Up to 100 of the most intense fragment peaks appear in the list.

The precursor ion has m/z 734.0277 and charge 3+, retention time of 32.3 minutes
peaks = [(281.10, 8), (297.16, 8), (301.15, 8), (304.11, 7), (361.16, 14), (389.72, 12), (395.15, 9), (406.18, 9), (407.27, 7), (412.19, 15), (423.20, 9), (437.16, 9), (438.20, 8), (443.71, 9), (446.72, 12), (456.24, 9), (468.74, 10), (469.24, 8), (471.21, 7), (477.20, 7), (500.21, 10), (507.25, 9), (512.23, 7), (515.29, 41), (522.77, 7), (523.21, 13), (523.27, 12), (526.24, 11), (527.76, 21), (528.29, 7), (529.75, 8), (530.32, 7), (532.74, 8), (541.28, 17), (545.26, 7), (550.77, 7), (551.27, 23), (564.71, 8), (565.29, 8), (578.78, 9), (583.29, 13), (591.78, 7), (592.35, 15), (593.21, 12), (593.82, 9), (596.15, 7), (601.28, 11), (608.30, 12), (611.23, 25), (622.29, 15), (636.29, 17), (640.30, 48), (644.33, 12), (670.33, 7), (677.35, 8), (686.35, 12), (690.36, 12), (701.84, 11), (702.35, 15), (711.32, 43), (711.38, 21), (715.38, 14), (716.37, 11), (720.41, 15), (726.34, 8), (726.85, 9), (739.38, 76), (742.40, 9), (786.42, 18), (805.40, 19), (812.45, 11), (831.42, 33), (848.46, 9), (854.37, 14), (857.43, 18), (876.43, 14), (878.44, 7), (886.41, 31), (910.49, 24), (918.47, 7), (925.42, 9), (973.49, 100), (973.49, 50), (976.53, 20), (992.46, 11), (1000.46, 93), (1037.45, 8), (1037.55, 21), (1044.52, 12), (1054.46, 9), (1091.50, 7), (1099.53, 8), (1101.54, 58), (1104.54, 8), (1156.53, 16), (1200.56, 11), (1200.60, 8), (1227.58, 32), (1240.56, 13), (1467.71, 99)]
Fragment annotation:
y6 677.35
y8 +AG 805.40
y9 +A 876.43
y10 +P 973.49
y11 +A 1044.52
y11++ 522.77
y12 +G 1101.54
y13 +V 1200.60
b7 640.30
b8 +V 739.38
b9 +M(ox) 886.41
b9++ 443.71
b10 +N 1000.46
b11 +V 1099.53
b12 +G 1156.53
b12++ 578.78
b13 +A 1227.58
y12-CH4SO 1037.55
y18-NH3++ 857.43
b6-H2O 551.27
b7-H2O 622.29
int GAPA 297.16
int VM(ox)N 361.16
Assignment: SGSHTVAVM(ox)NVGAPAAGM(ox)NAAVR, 0.90
Calculated mass: 2199.0525 Da
Precursor error: +4.0 ppm
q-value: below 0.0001
From protein: ATP-dependent 6-phosphofructokinase, muscle type (PFKM, P08237)
Protein positions: 398-420
Measured neutral mass: 2199.061 Da
Order not shown by the fragments: S1-A7, A16-G17, M18-R23

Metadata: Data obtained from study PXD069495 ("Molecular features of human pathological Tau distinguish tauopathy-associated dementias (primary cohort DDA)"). The origin of the sample is Homo sapiens. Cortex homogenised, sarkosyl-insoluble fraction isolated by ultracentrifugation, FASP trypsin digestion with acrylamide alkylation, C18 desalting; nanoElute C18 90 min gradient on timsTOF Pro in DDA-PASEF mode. Conditions of this sample: material: cerebral cortex; clinical group: chronic traumatic encephalopathy; extract: sarkosyl-insoluble fraction. Digestion of the proteins employed trypsin. Tandem mass spectra were obtained on timsTOF Pro.